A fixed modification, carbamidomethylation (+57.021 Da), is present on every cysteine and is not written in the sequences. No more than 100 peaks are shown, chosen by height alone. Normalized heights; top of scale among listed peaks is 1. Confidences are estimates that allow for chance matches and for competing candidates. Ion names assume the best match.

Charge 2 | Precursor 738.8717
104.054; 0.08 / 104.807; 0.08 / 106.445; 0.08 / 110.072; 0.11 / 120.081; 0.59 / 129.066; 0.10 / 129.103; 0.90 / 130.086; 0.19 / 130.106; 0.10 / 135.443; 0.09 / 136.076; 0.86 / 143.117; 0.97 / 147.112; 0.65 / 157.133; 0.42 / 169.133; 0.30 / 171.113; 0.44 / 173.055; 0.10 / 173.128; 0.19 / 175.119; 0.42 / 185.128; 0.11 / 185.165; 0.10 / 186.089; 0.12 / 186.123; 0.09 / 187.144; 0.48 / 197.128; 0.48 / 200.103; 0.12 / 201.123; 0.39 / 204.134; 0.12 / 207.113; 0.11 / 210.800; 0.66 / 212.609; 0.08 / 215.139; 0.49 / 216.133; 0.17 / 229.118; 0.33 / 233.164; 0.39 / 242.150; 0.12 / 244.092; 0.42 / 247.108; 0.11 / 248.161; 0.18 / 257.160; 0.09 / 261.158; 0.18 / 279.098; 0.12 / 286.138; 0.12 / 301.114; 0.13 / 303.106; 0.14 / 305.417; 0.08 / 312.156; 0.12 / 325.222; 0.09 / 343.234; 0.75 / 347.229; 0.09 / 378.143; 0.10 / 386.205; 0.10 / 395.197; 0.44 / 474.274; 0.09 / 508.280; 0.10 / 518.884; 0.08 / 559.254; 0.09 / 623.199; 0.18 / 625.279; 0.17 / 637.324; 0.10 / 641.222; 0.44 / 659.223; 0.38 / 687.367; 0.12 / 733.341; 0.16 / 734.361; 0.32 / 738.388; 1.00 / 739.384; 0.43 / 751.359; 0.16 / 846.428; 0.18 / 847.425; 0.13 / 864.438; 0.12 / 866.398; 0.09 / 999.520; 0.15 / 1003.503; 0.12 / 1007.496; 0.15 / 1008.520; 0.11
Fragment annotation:
m/z 104.054: M immonium
m/z 129.103: y1-H2O
m/z 130.086: y1-NH3
m/z 130.106: y1-H2O isotope
m/z 143.117: a2
m/z 147.112: y1
m/z 171.113: b2
m/z 200.103: int GAA
m/z 244.092: int DGA
m/z 248.161: y2
m/z 286.138: b3
m/z 395.197: y3
m/z 508.280: y4
m/z 637.324: y5
m/z 687.367: y6-CH4SO
m/z 751.359: y6
m/z 846.428: y7-H2O
m/z 847.425: y7-H2O isotope
m/z 864.438: y7
Possible identities:
- GIDGAAQINEIM[Oxidation]TK, 99%
PTMs: oxidation on M12
Theoretical neutral mass: 1475.7290 Da
Precursor mass error: -0.1 ppm
Matched intensity: 29%
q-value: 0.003
Neutral mass: 1475.729 Da

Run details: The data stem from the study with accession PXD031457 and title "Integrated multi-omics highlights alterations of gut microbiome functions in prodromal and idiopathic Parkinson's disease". The peptides result from digestion with trypsin. Instrument | Q Exactive HF.